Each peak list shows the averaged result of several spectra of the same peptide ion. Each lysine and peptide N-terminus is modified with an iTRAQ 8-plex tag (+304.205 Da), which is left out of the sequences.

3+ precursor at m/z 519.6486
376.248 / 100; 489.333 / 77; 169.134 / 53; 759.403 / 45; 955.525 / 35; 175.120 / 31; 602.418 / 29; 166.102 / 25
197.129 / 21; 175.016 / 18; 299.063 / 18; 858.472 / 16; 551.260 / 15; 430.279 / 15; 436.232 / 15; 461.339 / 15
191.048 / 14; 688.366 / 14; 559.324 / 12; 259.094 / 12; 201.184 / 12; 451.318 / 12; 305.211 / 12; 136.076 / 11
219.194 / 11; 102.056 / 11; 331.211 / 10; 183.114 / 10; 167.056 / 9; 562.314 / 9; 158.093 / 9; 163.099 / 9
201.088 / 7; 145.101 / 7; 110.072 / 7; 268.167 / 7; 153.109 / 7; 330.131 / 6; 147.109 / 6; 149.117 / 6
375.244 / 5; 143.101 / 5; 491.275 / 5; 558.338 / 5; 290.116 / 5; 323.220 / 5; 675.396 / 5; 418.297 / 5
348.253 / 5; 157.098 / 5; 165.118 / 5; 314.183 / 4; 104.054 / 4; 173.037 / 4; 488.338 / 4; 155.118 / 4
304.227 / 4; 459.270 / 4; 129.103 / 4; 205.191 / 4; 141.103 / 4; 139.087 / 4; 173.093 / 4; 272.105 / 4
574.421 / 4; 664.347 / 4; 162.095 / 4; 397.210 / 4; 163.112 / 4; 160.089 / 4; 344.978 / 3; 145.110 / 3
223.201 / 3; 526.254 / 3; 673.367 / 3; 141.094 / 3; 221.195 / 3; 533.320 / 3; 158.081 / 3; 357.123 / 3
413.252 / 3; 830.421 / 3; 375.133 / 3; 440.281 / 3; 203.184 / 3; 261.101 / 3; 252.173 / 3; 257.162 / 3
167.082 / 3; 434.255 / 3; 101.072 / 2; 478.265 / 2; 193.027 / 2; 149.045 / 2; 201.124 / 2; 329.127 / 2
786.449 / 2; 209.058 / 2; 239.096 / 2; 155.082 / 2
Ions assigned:
175.120  y1 +R
331.211  y3 +GV
430.279  y4 +V
559.324  y5 +E
688.366  y6 +E
759.403  y7 +A
858.472  y8 +V
955.525  y9 +P
478.265  y9++
376.248  b1 +A
489.333  b2 +I
602.418  b3 +I
158.093  y1-NH3
257.162  y2-NH3
314.183  y3-NH3
413.252  y4-NH3
348.253  a1
461.339  a2
574.421  a3
129.103  int VG-CO
157.098  int VG
169.134  int PV-CO
173.093  int AE-CO
197.129  int PV
201.088  int AE
259.094  int EE
268.167  int PVA
330.131  int AEE
397.210  int PVAE
526.254  int PVAEE
102.056  immonium E
305.211  whole tag
Hits:
#1 AIIPVAEEVGVR (very high)
Theoretical neutral mass: 1555.9240 Da | Explained intensity: 59% | Backbone bonds with an ion: 10 of 11

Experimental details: Derived from Escherichia coli. Fragmentation method: HCD.